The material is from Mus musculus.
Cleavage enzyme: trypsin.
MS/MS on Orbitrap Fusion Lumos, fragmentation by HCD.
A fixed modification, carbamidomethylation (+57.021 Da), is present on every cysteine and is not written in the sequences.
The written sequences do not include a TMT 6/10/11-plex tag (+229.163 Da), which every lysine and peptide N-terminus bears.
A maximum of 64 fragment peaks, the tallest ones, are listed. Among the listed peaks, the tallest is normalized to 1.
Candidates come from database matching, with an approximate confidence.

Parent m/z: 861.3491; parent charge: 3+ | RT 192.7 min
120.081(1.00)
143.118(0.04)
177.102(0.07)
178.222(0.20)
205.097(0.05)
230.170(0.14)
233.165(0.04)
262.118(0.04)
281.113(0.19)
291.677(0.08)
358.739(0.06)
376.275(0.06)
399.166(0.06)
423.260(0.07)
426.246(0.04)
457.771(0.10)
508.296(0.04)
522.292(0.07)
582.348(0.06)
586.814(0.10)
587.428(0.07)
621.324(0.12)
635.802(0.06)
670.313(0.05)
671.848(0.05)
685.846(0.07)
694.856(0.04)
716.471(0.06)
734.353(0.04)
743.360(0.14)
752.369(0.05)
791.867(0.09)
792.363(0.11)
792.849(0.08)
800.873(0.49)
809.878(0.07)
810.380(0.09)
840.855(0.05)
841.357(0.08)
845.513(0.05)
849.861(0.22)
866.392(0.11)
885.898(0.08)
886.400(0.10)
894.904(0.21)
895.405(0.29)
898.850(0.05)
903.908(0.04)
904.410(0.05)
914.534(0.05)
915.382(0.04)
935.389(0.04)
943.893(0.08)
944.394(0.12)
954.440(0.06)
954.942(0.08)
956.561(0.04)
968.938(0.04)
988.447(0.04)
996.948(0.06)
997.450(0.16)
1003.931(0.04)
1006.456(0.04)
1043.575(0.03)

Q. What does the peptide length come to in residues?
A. Residue count: 17.

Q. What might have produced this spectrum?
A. KEES(+79.97)EES(+79.97)EDDMGFGLFD (confidence 0.99)

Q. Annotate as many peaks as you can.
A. 120.081 = immonium F, 230.170 = whole tag, 262.118 = int(GFG), 281.113 = y2, 358.739 = b2^2, 423.260 = b3^2, 457.771 = b4-H3PO4^2, 522.292 = b5-H3PO4^2, 586.814 = b6-H3PO4^2, 587.428 = b1, 635.802 = b6^2, 670.313 = b7-H3PO4^2, 716.471 = b2, 845.513 = b3, 849.861 = b10-H3PO4^2, 898.850 = b10^2, 914.534 = b4-H3PO4, 915.382 = b11-H3PO4^2, 943.893 = b12-H3PO4^2, 944.394 = b12-H3PO4^2+i, 1043.575 = b5-H3PO4

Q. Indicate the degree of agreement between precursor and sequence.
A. -0.3 ppm, based on a calculated m/z of 861.3493.

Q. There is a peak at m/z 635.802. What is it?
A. The m/z 635.802 peak is b6^2, meaning the first 6 residues (KEESEE), charge 2+.